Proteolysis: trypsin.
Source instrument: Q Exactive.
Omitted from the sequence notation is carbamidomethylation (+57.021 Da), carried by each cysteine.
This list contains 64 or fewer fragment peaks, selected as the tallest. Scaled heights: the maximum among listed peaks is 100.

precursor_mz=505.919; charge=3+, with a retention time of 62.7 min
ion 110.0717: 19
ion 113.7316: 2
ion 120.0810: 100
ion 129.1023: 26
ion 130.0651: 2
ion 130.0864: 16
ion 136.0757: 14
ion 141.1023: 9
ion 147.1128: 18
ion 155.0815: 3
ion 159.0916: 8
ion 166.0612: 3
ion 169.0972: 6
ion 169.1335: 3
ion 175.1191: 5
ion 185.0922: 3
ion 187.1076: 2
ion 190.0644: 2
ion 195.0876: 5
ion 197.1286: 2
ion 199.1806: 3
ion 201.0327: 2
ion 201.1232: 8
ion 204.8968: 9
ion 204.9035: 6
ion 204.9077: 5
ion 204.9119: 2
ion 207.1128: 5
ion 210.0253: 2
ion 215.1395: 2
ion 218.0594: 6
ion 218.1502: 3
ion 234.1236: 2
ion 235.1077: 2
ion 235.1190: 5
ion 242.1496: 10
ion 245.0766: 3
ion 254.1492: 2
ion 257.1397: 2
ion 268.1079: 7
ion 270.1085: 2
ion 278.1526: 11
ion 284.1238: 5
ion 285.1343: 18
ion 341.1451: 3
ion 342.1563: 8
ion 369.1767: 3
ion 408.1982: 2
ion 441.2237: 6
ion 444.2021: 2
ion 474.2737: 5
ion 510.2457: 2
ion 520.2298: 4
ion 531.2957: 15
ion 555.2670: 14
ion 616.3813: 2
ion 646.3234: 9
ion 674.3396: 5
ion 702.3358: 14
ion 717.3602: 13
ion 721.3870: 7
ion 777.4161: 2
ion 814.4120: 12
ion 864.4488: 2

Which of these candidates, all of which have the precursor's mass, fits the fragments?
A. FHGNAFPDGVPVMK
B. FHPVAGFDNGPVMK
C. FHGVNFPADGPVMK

The answer is FHGVNFPADGPVMK, option C.

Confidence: 0.99
Annotated peaks: immonium H = 110.07, immonium F = 120.08, y1-H2O = 129.10, y1-NH3 = 130.09, int. PA-CO = 141.10, y1 = 147.11, int. GP = 155.08, int. PA = 169.10, int. PV-CO = 169.13, int. HG = 195.09, int. PV = 197.13, int. GPV = 254.15, a2 = 257.14, int. DGP = 270.11, y2 = 278.15, int. PAD = 284.12, b2 = 285.13, int. PADG = 341.15, b3 = 342.16, int. DGPV = 369.18, int. HGVN = 408.20, b4 = 441.22, y4 = 474.27, y5 = 531.30, b5 = 555.27, y6 = 646.32, a6 = 674.34, b6 = 702.34, y7 = 717.36, y8 = 814.41